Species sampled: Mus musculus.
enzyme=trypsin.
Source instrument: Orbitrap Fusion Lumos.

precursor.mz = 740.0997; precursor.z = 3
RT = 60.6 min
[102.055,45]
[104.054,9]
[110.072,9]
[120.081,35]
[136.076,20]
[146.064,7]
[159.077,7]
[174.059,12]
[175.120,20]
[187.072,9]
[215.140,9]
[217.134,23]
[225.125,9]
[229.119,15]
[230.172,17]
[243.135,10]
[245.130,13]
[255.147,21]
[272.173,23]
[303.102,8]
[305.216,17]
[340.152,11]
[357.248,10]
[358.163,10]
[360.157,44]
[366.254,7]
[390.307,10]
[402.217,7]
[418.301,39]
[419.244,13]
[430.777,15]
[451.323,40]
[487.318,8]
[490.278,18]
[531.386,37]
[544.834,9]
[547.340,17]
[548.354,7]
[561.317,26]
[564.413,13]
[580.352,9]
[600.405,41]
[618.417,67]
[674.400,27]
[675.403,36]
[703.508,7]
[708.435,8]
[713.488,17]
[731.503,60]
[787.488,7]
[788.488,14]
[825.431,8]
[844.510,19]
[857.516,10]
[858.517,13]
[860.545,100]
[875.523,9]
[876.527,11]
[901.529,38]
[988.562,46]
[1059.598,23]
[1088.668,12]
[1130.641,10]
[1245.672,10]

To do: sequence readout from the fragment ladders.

The precursor m/z of 740.0997 at charge 3+ translates to a neutral mass of 2217.277 Da.

y ladder, read from the C-terminal end, beginning with water plus a proton (19.018):
y1 175.120: +156.102 = R
y2 272.173: +97.053 = P
y3 419.244: +147.071 = F
y4 490.278: +71.034 = A
y5 561.317: +71.039 = A
y6 674.400: +113.083 = L/I
y7 787.488: +113.088 = L/I
y8 844.510: +57.022 = G
y9 901.529: +57.019 = G
y10 988.562: +87.033 = S
y11 1059.598: +71.036 = A
y12 1130.641: +71.043 = A
y13 1245.672: +115.031 = D
Spacing between the final y ion and MH+: 972.61 = a gap that this step does not resolve

b series, N-terminal end first, starting from the mass of a proton (1.007):
b1 418.301: +417.294 = L/I with the terminal +304.21
b2 531.386: +113.085 = L/I
b3 618.417: +87.031 = S
b4 731.503: +113.086 = L/I
b5 860.545: +129.042 = E
b7 1088.668: +228.123 = a gap that could be D + L/I, or E + V

Between the cleavages of b 860.545 and y 1245.672, by the precursor mass: 113.07 = L/I

The spectrum matches [+304.2071]-LLSLELDAASGGLLAAFPR, whose calculated mass is 2217.269 Da. Telling L from I takes more than these masses.

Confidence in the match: almost certain, 99%
Annotation:
| m/z | ion |
|---|---|
| 102.055 | imm(E) |
| 120.081 | imm(F) |
| 159.077 | int(AS) |
| 175.120 | y1 |
| 187.072 | int(DA) |
| 215.140 | int(LE-CO) |
| 217.134 | int(FP-CO) |
| 225.125 | int(LE-H2O) |
| 229.119 | int(LD) |
| 243.135 | int(LE) |
| 245.130 | int(FP) |
| 255.147 | y2-NH3 |
| 272.173 | y2 |
| 305.216 | cleaved tag |
| 340.152 | int(ELD-H2O) |
| 358.163 | int(ELD) |
| 390.307 | a1 |
| 402.217 | y3-NH3 |
| 418.301 | b1 |
| 419.244 | y3 |
| 490.278 | y4 |
| 531.386 | b2 |
| 561.317 | y5 |
| 600.405 | b3-H2O |
| 618.417 | b3 |
| 674.400 | y6 |
| 703.508 | a4 |
| 713.488 | b4-H2O |
| 731.503 | b4 |
| 787.488 | y7 |
| 844.510 | y8 |
| 860.545 | b5 |
| 901.529 | y9 |
| 988.562 | y10 |
| 1059.598 | y11 |
| 1088.668 | b7 |
| 1130.641 | y12 |
| 1245.672 | y13 |